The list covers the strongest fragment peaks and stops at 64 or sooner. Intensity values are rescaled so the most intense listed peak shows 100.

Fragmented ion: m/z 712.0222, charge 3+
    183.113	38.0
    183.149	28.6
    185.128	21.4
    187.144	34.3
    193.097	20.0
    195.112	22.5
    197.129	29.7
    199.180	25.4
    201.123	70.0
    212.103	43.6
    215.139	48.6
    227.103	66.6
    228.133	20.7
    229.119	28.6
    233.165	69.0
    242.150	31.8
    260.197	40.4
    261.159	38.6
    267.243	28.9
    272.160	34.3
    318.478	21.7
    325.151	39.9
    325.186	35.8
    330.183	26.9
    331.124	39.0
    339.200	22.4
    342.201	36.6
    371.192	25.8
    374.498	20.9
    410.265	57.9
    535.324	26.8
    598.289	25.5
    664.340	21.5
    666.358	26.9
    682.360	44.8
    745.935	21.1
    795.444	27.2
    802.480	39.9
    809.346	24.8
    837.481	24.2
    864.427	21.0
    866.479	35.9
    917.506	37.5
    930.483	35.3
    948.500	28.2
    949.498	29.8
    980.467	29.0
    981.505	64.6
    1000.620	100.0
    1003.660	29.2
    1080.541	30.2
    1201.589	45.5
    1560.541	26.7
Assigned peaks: 260.197 (y2 +LK), 535.324 (y4 +QF), 682.360 (y5 +M(+15.99)), 795.444 (y6 +L), 866.479 (y7 +A), 981.505 (y8 +D), 1201.589 (y10 +GY), 261.159 (b2 +LF), 802.480 (y7-CH4SO), 917.506 (y8-CH4SO), 330.183 (b3-H2O), 233.165 (a2), 272.160 (int SLA), 331.124 (int AGSD)
Potential peptides:
#1 LFSLAAGSDAGYDALM(+15.99)QFLK	90%
PTMs: oxidation on M16 | Mass error: -0.2 ppm | Neutral mass: 2133.045 Da

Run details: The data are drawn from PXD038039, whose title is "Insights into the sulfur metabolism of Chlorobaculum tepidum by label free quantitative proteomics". The sample was prepared from Chlorobaculum tepidum TLS. Sample details: material: whole cell lysate; time: 40 hours post incubation. For digestion, trypsin was used. MS2 fragmentation method: HCD.